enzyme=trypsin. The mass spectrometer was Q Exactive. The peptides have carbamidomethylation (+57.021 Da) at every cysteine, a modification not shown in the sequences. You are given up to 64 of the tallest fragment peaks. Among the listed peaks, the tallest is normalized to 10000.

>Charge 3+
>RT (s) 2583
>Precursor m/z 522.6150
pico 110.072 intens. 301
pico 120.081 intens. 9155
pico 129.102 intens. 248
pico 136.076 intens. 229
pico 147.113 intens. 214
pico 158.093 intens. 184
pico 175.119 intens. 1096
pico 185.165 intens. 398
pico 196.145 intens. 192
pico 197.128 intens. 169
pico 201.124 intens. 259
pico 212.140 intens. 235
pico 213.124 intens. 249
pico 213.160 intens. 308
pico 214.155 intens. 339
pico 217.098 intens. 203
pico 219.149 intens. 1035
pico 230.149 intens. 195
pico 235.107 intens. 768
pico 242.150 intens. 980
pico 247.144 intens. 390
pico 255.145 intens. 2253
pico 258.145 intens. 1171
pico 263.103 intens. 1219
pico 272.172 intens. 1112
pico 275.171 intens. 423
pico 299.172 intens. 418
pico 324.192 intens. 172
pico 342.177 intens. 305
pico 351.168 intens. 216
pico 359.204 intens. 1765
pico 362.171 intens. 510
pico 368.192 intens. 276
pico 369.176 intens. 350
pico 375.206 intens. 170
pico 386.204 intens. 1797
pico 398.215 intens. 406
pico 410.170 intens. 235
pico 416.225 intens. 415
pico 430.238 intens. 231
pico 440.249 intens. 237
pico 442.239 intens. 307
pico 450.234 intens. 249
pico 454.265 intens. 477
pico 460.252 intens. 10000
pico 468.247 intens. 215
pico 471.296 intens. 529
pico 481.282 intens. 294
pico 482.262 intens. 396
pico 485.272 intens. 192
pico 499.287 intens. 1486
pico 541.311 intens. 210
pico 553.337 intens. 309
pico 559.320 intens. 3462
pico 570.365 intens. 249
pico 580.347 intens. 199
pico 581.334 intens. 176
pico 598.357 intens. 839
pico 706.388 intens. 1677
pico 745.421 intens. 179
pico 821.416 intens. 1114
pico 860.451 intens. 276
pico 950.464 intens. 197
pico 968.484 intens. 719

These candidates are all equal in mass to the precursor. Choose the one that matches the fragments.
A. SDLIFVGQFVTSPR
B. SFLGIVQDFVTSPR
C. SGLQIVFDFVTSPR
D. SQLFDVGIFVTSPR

Final answer: C, SGLQIVFDFVTSPR. Compare the matched b and y ions: 7 for A, 10 for B, 14 for C and 7 for D.

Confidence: 99%
Ions assigned:
F immonium	120.08
y1-NH3	158.09
y1	175.12
internal IV-CO	185.17
internal VT	201.12
internal IV	213.16
internal LQ-CO	214.16
internal VF-CO	219.15
a3	230.15
internal FD-CO	235.11
internal LQ	242.15
internal VF	247.14
y2-NH3	255.15
b3	258.15
internal FD	263.10
y2	272.17
internal GLQ	299.17
y3-NH3	342.18
y3	359.20
internal VFD	362.17
b4-H2O	368.19
b4-NH3	369.18
b4	386.20
internal FDF	410.17
y4-H2O	442.24
y4	460.25
a5	471.30
b5-H2O	481.28
b5-NH3	482.26
b5	499.29
y5-H2O	541.31
y5	559.32
a6	570.37
b6-H2O	580.35
b6-NH3	581.33
b6	598.36
y6	706.39
b7	745.42
y7	821.42
b8	860.45
y8-H2O	950.46
y8	968.48